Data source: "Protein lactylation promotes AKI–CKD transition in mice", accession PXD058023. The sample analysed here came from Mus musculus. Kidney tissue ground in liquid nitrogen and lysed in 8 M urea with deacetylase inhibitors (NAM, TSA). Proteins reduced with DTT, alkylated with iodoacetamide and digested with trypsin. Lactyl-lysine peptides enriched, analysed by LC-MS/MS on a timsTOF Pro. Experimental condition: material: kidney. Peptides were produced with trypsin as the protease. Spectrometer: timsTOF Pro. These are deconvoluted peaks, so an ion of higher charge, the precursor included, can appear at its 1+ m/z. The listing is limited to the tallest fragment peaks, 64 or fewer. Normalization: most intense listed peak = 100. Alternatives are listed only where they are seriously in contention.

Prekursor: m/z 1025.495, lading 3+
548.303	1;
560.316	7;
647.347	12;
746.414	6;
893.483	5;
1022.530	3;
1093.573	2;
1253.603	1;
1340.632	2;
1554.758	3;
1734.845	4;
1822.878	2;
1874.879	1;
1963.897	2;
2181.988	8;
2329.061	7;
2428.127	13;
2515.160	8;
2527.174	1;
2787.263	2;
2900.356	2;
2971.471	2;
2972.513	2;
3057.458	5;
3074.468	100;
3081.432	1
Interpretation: YTALVDQEEKEDVK[+86.0368]SC[+57.0215]AEFVSGSQLR
Assignment confidence: 35%
Other contenders: something else 65%
Annotation: {"548.303": "b5", "560.316": "y5", "647.347": "y6", "746.414": "y7", "893.483": "y8", "1022.530": "y9", "1093.573": "y10", "1253.603": "y11", "1340.632": "y12", "1554.758": "y13", "1734.845": "b14", "1963.897": "b16-H2O", "2181.988": "b18", "2329.061": "b19", "2428.127": "b20", "2515.160": "b21", "2527.174": "y21", "2787.263": "b24", "2900.356": "b25", "3074.468": "precursor"}